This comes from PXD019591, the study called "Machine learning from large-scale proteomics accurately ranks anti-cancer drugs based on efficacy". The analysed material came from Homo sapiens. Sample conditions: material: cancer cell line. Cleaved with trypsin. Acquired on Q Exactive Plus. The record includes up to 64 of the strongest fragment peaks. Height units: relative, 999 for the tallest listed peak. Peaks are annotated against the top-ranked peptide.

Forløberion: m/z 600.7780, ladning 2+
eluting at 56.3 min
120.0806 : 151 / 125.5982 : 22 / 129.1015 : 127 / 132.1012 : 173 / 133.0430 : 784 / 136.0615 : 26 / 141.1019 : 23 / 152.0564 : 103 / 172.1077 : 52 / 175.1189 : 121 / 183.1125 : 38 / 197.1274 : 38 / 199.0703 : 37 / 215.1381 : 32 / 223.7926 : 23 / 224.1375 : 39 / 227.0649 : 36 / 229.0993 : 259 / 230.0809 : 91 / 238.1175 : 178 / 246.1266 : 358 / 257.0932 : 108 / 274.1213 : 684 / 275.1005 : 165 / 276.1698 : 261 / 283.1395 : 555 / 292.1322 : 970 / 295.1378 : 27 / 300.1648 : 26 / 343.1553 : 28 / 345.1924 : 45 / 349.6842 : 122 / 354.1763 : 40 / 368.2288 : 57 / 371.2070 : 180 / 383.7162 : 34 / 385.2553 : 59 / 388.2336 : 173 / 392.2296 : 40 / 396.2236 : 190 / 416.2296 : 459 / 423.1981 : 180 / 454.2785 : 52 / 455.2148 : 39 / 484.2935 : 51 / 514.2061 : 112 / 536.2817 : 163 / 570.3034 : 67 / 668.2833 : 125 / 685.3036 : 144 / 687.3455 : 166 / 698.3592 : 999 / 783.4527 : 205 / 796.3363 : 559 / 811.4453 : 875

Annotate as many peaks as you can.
{"120.0806": "imm. F", "132.1012": "y1", "133.0430": "imm. C(cam)", "274.1213": "y2-H2O", "276.1698": "b2", "283.1395": "internal PGQ", "292.1322": "y2", "345.1924": "b3-H3PO4", "349.6842": "b7-H3PO4++", "354.1763": "internal APGQ", "396.2236": "internal PGQL", "416.2296": "b4-H3PO4", "455.2148": "b8++", "514.2061": "b4", "570.3034": "b6-H3PO4", "668.2833": "b6", "687.3455": "y6", "698.3592": "b7-H3PO4", "796.3363": "b7", "811.4453": "b8-H3PO4"}

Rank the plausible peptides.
{"KFS[Phospho]APGQLC[Carbamidomethyl]I": "99%"}

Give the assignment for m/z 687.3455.
At m/z 687.3455 the ion is y6, which denotes the last 6 residues (PGQLCI), charge 1+.